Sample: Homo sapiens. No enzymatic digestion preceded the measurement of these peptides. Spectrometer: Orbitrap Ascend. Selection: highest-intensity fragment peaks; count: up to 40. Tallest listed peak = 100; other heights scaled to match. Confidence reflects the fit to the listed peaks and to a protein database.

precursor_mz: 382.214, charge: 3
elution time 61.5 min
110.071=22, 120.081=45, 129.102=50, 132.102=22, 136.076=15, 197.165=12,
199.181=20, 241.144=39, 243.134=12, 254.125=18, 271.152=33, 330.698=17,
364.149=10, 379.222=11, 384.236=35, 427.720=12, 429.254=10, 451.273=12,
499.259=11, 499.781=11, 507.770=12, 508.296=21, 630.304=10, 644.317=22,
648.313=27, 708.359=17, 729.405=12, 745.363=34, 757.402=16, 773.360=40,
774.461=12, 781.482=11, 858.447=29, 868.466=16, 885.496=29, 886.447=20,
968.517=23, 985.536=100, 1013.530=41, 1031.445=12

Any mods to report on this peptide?
No, there is none to report.

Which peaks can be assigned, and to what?
132.102 [y1 +L] | 648.313 [y5] | 271.152 [b2 +NR] | 384.236 [b3 +L] | 781.482 [b6 +LQR] | 1013.530 [b8 +CE] | 243.134 [y2-H2O] | 630.304 [y5-H2O] | 254.125 [b2-NH3] | 985.536 [a8]

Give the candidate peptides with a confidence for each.
- NRLLQRCEL, 99%

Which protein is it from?
Plakophilin-3 (PKP3, Q9Y446), residues 612 to 620.

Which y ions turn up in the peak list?
y1 and y5.

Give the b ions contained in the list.
b2, b3, b6 and b8.